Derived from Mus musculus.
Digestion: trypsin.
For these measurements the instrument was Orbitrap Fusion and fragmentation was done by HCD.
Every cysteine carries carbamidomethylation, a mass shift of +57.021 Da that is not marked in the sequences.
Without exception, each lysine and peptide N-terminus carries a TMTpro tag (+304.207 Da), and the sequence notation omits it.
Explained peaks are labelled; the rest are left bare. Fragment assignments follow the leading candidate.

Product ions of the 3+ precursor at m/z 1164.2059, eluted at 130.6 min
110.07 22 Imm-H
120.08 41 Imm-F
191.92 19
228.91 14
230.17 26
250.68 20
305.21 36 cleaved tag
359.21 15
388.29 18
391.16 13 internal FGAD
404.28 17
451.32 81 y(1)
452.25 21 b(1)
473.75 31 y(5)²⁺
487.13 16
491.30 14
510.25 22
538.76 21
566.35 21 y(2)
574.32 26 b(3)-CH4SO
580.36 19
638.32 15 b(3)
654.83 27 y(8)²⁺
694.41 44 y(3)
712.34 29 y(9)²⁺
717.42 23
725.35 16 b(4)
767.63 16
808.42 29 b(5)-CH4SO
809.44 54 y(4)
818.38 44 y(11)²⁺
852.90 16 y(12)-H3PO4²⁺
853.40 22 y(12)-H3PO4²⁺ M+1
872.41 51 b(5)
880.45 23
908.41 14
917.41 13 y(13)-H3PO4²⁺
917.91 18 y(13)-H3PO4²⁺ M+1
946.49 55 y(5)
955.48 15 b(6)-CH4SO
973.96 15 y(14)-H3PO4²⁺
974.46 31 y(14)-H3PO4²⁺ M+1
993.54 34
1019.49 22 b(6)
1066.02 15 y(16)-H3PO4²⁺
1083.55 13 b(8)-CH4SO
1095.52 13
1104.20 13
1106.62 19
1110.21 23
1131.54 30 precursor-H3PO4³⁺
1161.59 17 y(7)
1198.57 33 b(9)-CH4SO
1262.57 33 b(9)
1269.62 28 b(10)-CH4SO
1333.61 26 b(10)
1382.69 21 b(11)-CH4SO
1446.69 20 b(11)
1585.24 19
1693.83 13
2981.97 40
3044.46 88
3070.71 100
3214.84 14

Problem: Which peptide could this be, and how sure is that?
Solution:
1. M[+15.9949]ADSFFGADAILES[+79.9663]PDDFSQHDQDK: good

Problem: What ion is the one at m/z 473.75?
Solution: For m/z 473.75, the assignment is y(5)²⁺: the last 5 residues (HDQDK), charge 2+.

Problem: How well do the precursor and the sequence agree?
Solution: The m/z calculates to 1164.1929, so the error is +11.2 ppm.

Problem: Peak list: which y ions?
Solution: y1, y2, y3, y4, y5, y7, y8, y9 and y11.